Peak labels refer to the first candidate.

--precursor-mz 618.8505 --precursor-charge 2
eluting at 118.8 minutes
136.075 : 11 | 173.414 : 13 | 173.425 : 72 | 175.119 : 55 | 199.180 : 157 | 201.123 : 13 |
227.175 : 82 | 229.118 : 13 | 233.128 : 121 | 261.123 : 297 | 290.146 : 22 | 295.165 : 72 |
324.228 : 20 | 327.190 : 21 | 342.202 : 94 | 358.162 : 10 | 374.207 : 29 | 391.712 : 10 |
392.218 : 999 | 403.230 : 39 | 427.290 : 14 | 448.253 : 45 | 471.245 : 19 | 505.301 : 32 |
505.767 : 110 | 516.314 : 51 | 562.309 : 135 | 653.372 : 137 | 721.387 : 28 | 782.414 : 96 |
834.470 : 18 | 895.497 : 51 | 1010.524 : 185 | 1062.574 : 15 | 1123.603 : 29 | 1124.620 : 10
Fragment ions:
* 175.119 = y1 +R
* 290.146 = y2 +D
* 403.230 = y3 +L
* 516.314 = y4 +L
* 653.372 = y5 +H
* 327.190 = y5++
* 782.414 = y6 +E
* 391.712 = y6++
* 895.497 = y7 +L
* 448.253 = y7++
* 1010.524 = y8 +D
* 505.767 = y8++
* 1123.603 = y9 +L
* 562.309 = y9++
* 227.175 = b2 +IL
* 342.202 = b3 +D
* 721.387 = b6 +LEH
* 834.470 = b7 +L
* 1062.574 = b9 +LD
* 199.180 = a2
* 201.123 = internal-LD-CO
* 229.118 = internal-LD
* 358.162 = internal-DLE
* 471.245 = internal-LDLE
Ranked matches:
- ILDLEHLLDR [high, 99%]
Modified residues: none | Elemental formula: C55H93N15O17 | Monoisotopic mass: 1235.6874 Da | Mass error: -0.8 ppm | Explained intensity: 46% | Bonds covered: 9 of 9 | Neutral mass: 1235.686 Da

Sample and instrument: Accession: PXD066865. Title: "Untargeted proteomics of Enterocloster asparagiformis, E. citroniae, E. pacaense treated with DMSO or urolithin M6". Study of urolithin metabolism by gut Enterocloster species. Cultures of E. asparagiformis, E. citroniae and E. pacaense were treated with urolithin M6 or DMSO vehicle, and untargeted proteomics was used to find proteins induced by the urolithin, leading to a 10-hydroxy urolithin dehydroxylase operon (uxd). Conditions of this sample: material: cell lysate; treatment: vehicle (DMSO); time: 4 h. The sample was digested using trypsin. MS/MS acquired on Orbitrap Fusion.